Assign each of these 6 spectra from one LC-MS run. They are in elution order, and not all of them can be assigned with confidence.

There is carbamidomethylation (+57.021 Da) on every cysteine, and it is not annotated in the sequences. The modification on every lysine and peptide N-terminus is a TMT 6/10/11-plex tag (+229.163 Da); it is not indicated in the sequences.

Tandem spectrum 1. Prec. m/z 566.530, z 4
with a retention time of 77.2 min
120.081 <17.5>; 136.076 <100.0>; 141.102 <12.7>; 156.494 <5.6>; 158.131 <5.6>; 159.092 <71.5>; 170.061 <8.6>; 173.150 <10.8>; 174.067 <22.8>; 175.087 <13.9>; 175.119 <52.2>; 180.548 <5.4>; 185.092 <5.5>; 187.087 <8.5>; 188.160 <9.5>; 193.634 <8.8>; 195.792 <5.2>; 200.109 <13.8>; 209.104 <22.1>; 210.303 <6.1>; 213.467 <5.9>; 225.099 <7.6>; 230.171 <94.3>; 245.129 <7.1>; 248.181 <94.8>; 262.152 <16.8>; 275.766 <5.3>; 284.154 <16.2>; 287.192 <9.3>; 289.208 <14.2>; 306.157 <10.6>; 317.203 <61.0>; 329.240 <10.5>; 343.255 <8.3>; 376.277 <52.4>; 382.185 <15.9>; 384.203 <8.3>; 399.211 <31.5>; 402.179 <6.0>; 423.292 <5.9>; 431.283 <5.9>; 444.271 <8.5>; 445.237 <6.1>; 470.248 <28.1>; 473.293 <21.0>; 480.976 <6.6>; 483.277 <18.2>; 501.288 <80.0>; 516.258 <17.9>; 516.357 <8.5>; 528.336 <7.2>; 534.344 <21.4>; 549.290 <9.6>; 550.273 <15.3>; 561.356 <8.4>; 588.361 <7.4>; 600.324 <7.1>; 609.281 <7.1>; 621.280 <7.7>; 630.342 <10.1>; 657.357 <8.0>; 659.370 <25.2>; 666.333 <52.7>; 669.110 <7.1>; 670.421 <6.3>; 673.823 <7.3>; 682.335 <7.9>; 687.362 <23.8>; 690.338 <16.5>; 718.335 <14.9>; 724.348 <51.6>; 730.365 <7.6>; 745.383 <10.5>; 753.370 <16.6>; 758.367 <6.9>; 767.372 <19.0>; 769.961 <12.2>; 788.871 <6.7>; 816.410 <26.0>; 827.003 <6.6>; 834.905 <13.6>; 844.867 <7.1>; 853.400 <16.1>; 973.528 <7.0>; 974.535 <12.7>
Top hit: SPSWEPFRDW(+15.99)YPAHSR
Chance of being right: 70%
Assigned peaks:
120.081: imm(F)
136.076: imm(Y)
159.092: imm(W)
175.119: y1+
185.092: internal-PS
200.109: y3++
209.104: internal-AH
225.099: internal-HS
230.171: tag ion
245.129: internal-PF
262.152: y2+
284.154: y5++
289.208: a1+
306.157: internal-PAH
317.203: b1+
382.185: y3-NH3+
399.211: y3+
470.248: y4+
473.293: a3+
483.277: b3-H2O+
501.288: b3+
516.258: internal-PFRD
549.290: y5-H2O+
550.273: y5-NH3+
621.280: internal-FRDW(+15.99)
659.370: a4+
666.333: b9++
687.362: b4+
718.335: internal-PFRDW(+15.99)
724.348: y11++
730.365: y6+
758.367: b10-H2O++
767.372: b10++
788.871: y12++
816.410: b5+

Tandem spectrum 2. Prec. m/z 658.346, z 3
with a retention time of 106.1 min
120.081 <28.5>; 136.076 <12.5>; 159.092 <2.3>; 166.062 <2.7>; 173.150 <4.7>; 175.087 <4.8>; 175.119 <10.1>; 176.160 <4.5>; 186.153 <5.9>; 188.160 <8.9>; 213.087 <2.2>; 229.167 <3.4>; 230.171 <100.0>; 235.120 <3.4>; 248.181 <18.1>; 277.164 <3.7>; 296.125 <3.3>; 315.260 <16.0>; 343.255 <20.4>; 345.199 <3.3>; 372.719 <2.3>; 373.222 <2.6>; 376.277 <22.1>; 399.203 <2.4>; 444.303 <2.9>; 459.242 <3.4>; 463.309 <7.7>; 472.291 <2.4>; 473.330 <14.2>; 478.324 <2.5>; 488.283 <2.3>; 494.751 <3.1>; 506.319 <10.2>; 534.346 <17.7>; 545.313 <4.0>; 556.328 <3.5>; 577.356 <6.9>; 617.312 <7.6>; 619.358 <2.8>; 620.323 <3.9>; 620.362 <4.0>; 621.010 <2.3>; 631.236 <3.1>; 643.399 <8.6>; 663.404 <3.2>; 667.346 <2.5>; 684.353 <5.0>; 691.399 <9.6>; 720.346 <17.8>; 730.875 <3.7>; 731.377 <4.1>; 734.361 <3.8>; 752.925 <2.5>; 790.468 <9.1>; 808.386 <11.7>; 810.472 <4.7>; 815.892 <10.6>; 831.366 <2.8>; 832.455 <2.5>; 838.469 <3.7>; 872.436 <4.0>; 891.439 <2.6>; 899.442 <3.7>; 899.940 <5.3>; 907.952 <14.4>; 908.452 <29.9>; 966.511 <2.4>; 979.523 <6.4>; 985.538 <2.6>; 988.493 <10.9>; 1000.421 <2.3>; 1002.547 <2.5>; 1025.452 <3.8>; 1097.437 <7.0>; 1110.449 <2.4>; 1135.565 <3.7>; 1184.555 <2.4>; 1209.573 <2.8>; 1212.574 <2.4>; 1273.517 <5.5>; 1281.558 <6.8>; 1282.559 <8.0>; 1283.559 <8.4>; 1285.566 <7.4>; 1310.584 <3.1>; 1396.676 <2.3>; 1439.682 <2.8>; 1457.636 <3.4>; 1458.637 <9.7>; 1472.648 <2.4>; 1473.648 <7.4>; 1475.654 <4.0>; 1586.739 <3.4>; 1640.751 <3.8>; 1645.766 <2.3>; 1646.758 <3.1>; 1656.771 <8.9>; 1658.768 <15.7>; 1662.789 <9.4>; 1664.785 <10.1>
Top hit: IYANFFPYGDASK with a sodium ion in place of a proton (+21.982 Da); the site is not settled
Chance of being right: 90%
Assigned peaks:
120.081: imm(F)
136.076: imm(Y)
230.171: tag ion
315.260: a1+
343.255: b1+
376.277: y1+
463.309: y2+
478.324: a2+
494.751: y7++
506.319: b2+
534.346: y3+
577.356: b3+
663.404: a4+
691.399: b4+
734.361: y11++
810.472: a5+
815.892: y12++
838.469: b5+
891.439: y6+
985.538: b6+
988.493: y7+
1135.565: y8+
1396.676: y10+
1439.682: b10+

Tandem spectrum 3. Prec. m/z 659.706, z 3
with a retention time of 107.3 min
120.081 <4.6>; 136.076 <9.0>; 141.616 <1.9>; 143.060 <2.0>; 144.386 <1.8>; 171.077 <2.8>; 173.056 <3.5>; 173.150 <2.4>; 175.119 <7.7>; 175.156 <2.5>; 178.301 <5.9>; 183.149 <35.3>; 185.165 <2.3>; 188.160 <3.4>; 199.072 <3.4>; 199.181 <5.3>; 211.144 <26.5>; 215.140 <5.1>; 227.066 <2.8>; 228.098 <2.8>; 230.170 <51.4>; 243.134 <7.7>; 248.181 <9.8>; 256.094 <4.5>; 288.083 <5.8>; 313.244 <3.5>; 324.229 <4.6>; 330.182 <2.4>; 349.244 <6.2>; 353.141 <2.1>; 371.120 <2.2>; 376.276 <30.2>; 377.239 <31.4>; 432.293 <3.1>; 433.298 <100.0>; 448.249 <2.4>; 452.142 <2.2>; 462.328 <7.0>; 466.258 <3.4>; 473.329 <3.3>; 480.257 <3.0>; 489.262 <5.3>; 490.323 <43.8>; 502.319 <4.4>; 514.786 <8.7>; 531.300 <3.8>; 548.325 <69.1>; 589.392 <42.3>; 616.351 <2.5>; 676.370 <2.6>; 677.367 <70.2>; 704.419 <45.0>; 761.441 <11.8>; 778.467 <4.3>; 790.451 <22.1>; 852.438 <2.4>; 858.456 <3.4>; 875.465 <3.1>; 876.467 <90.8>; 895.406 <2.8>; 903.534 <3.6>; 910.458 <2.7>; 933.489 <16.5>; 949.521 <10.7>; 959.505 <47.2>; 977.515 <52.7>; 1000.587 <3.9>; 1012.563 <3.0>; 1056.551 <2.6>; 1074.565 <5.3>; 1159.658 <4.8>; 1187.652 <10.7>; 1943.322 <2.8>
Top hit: FIVDGDTPLIEN(+0.98)GK
Chance of being right: 99%
Assigned peaks:
120.081: imm(F)
173.056: internal-DG
183.149: internal-PL-CO
211.144: internal-PL
215.140: internal-IE-CO
230.170: tag ion
243.134: internal-IE
288.083: internal-DGD
324.229: internal-PLI
330.182: y4-H2O++
349.244: a1+
376.276: y1+
377.239: b1+
433.298: y2+
462.328: a2+
490.323: b2+
531.300: y3-NH3+
548.325: y3+
589.392: b3+
677.367: y4+
704.419: b4+
761.441: b5+
790.451: y5+
858.456: b6-H2O+
876.467: b6+
903.534: y6+
949.521: a7+
959.505: b7-H2O+
977.515: b7+
1000.587: y7+
1056.551: b8-H2O+
1074.565: b8+
1159.658: a9+
1187.652: b9+

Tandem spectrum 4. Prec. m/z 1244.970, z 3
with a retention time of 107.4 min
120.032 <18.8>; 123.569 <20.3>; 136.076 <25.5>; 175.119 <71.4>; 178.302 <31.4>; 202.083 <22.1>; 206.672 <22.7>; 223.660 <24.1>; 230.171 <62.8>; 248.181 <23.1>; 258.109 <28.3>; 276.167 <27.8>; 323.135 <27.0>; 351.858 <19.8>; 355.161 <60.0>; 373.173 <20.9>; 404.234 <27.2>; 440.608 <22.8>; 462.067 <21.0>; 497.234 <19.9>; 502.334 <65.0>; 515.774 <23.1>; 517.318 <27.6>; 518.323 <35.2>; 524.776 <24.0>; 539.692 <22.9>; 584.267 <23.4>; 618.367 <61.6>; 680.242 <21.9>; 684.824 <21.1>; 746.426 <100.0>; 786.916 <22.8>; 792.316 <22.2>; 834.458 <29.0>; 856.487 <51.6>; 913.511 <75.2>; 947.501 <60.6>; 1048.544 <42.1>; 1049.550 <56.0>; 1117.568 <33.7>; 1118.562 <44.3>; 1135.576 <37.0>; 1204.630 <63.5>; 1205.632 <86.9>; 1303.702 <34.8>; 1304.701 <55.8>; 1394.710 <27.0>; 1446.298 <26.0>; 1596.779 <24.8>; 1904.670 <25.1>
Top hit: SSLTQSNTSLGSDSTLSSTSGSLVYQGPGAELLTR isolated at M+2
Chance of being right: 90%
Assigned peaks:
136.076: imm(Y)
175.119: y1+
202.083: internal-SN
230.171: tag ion
258.109: internal-GAE
276.167: y2+
355.161: internal-PGAE
373.173: internal-LGSD
404.234: b2+
502.334: y4+
517.318: b3+
518.323: b3+ isotope
618.367: b4+
746.426: b5+
856.487: y8+
913.511: y9+
947.501: b7+
1048.544: b8+
1049.550: b8+ isotope
1117.568: b9-H2O+
1118.562: b9-NH3+
1135.576: b9+
1204.630: y11+
1205.632: y11+ isotope
1303.702: y12+
1304.701: y12+ isotope

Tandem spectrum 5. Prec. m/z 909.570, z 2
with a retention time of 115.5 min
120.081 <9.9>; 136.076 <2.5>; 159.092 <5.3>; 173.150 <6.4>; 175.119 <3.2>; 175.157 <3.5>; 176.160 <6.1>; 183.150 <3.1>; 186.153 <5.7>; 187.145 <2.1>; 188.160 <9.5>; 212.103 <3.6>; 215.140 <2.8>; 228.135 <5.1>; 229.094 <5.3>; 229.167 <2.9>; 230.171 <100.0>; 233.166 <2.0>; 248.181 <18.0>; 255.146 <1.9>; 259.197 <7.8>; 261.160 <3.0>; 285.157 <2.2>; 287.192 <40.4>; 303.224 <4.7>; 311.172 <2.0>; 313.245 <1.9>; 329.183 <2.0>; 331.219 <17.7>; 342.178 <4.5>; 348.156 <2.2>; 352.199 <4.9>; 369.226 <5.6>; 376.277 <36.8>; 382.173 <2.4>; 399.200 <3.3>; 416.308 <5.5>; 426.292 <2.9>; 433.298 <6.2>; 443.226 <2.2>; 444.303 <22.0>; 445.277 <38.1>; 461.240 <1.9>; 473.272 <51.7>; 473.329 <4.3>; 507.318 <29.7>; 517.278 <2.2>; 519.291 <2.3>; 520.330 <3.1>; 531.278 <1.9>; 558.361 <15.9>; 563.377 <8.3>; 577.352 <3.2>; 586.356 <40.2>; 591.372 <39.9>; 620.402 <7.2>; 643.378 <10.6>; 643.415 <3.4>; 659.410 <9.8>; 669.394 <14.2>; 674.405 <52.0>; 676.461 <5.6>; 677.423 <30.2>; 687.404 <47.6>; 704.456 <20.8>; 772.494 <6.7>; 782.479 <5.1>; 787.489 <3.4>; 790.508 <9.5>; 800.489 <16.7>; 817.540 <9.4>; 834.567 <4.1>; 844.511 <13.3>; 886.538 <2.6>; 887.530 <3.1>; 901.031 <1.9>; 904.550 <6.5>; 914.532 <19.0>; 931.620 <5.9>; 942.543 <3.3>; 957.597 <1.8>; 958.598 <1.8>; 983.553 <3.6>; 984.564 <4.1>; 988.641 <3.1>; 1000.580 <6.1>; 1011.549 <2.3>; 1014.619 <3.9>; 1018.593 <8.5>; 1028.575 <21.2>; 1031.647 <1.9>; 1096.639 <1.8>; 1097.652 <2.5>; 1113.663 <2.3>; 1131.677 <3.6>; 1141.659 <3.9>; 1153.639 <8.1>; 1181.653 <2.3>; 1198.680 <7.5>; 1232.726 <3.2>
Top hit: TLFILRGLPGSGK isolated at M+1
Chance of being right: 90%
Assigned peaks:
120.081: imm(F)
230.171: tag ion
303.224: a1+
331.219: b1+
376.277: y1+
416.308: a2+
426.292: b2-H2O+
433.298: y2+
444.303: b2+
507.318: b7-NH3++
520.330: y3+
563.377: a3+
577.352: y4+
591.372: b3+
674.405: y5+
676.461: a4+
704.456: b4+
787.489: y6+
817.540: b5+
844.511: y7+

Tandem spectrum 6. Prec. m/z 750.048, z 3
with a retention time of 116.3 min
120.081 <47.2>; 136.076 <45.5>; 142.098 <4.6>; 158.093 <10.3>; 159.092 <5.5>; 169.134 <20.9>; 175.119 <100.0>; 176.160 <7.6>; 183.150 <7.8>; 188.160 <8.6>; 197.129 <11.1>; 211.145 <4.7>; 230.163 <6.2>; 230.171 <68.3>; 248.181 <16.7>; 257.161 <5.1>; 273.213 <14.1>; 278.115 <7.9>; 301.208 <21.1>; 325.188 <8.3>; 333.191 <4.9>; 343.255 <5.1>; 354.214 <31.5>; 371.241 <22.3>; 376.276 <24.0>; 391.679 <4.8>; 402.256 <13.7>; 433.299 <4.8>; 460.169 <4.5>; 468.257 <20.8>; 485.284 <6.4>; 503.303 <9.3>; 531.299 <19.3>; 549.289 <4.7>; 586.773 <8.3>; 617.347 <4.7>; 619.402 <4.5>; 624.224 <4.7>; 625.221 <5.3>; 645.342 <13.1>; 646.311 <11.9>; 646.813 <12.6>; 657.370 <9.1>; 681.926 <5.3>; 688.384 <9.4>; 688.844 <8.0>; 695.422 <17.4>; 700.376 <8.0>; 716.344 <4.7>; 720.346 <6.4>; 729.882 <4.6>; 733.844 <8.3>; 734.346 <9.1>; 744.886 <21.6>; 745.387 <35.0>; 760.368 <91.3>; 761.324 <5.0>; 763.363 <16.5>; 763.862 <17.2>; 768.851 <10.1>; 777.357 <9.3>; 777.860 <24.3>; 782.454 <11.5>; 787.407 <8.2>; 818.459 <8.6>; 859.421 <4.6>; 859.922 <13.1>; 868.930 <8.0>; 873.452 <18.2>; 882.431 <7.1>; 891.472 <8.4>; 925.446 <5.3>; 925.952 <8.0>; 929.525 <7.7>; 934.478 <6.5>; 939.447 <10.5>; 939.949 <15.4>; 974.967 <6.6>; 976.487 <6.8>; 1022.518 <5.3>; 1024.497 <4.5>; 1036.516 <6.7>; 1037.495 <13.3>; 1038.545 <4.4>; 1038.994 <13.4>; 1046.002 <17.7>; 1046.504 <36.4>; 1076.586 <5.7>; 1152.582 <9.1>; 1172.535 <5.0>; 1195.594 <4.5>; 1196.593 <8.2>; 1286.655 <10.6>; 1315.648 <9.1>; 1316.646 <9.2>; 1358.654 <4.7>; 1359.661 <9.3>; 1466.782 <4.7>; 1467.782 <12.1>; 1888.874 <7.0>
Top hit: unassigned

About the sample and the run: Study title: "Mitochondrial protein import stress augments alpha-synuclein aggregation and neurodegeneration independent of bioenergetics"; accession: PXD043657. The biological source of the sample is Mus musculus. Conditions of this sample: material: spinal cord, Triton X-100 insoluble fraction; extract: 0.5% Triton X-100 insoluble fraction. Digestion protease: trypsin. What were the spectra measured on? Orbitrap Fusion Lumos.